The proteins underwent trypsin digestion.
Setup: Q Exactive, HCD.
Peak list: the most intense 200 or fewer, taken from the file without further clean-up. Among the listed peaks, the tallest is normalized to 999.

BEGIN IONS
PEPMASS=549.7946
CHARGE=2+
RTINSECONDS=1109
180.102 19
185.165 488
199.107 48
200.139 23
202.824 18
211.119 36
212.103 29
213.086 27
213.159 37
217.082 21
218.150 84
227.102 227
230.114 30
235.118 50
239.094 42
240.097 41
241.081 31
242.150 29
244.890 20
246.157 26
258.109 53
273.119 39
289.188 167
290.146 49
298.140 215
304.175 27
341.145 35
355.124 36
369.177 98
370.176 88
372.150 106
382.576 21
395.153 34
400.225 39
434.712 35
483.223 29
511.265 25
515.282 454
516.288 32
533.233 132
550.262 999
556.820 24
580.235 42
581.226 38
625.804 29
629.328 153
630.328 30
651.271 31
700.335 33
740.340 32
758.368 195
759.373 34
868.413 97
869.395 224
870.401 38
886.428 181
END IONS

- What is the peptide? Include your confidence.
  {"VIQENPEAAK": "very strong"}

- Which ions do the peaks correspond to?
  m/z 185.165: a2
m/z 199.107: internal PE-CO
m/z 200.139: y2-H2O
m/z 212.103: internal NP
m/z 213.159: b2
m/z 218.150: y2
m/z 227.102: internal PE
m/z 230.114: internal QE-CO
m/z 240.097: internal QE-H2O
m/z 242.150: internal IQ
m/z 258.109: internal QE
m/z 289.188: y3
m/z 298.140: internal PEA
m/z 341.145: internal ENP
m/z 369.177: internal PEAA
m/z 372.150: internal QEN
m/z 434.712: y8-H2O(2+)
m/z 515.282: y5
m/z 516.288: y5 M+1
m/z 629.328: y6
m/z 630.328: y6 M+1
m/z 758.368: y7
m/z 759.373: y7 M+1
m/z 868.413: y8-H2O
m/z 869.395: y8-NH3
m/z 870.401: y8-NH3 M+1
m/z 886.428: y8

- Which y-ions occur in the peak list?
  y2, y3, y5, y6, y7 and y8.

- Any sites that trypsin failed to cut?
  The peptide contains none.

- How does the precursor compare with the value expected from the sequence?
  A theoretical m/z of 549.7931 puts the error at +2.7 ppm.

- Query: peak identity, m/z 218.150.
  What appears at m/z 218.150 is y2, namely the last 2 residues (AK), charge 1+.